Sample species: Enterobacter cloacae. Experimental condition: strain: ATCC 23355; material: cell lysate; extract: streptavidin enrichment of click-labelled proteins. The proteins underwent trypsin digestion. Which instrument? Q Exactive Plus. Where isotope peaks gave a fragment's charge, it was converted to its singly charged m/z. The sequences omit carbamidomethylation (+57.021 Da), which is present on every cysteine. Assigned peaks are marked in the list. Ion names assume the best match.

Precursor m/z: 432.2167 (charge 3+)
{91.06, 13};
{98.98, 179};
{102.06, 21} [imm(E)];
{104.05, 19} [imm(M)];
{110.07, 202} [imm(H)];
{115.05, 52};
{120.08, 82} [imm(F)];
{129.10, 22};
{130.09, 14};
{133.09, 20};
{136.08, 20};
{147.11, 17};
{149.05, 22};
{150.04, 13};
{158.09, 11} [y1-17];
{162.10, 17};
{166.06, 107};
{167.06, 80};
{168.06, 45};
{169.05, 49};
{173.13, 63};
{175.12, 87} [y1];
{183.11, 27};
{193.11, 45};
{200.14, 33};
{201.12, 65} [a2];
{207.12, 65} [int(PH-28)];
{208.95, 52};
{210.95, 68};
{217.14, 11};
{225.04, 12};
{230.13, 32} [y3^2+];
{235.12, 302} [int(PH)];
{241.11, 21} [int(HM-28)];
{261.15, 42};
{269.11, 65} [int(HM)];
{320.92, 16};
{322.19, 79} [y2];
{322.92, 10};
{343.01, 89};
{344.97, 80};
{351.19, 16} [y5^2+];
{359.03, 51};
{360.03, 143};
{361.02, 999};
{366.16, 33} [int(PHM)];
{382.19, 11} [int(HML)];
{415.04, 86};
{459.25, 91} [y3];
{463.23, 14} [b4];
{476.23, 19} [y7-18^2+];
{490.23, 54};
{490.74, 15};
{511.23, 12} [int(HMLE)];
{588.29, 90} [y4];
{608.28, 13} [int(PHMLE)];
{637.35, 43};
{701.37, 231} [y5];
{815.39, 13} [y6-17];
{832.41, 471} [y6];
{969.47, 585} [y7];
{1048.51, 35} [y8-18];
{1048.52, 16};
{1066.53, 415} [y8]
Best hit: S[+27.9949]IPHMLEHFR, toss-up, 50% or [+27.9949]-SIPHMLEHFR, long shot, 35%
Positional isomers that this scan does not fully resolve.
Precursor neutral mass: 1293.628 Da